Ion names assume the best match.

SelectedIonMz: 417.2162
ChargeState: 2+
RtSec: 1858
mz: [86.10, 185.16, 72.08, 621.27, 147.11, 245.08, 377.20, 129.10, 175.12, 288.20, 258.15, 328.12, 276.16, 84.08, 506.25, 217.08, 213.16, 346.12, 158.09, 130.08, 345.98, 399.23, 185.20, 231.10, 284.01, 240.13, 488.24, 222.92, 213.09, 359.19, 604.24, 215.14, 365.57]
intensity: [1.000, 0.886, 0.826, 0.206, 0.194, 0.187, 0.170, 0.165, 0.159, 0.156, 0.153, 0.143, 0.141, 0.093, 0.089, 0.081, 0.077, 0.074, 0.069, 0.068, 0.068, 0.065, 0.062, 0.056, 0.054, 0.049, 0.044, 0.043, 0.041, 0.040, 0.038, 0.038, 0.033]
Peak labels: {"72.08": "imm(V)", "84.08": "imm(K-NH3)", "86.10": "imm(L/I)", "129.10": "y(1)-H2O", "130.08": "y(1)-NH3", "147.11": "y(1)", "185.16": "a(2)", "213.09": "int(ET-H2O)", "213.16": "b(2)", "217.08": "int(DE-CO)", "231.10": "int(ET)", "245.08": "int(DE)", "258.15": "y(2)-H2O", "276.16": "y(2)", "328.12": "int(DET-H2O)", "346.12": "int(DET)", "359.19": "y(3)-H2O", "377.20": "y(3)", "488.24": "y(4)-H2O", "506.25": "y(4)", "604.24": "y(5)-NH3", "621.27": "y(5)"}
Best hit: VIDETEK
Posterior probability: 99%
Calculated mass: 832.4178 Da; Error: +0.0 ppm; Bond coverage: 5 of 6; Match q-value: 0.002; Species: Streptococcus pneumoniae; Residues whose order the peaks leave open: V1-I2

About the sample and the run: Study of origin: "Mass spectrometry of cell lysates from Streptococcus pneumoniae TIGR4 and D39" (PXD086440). Organisms in this study: Streptococcus pneumoniae TIGR4 and Streptococcus pneumoniae D39. Enzyme: trypsin. The spectra come from Q Exactive HF, and fragmentation was by HCD.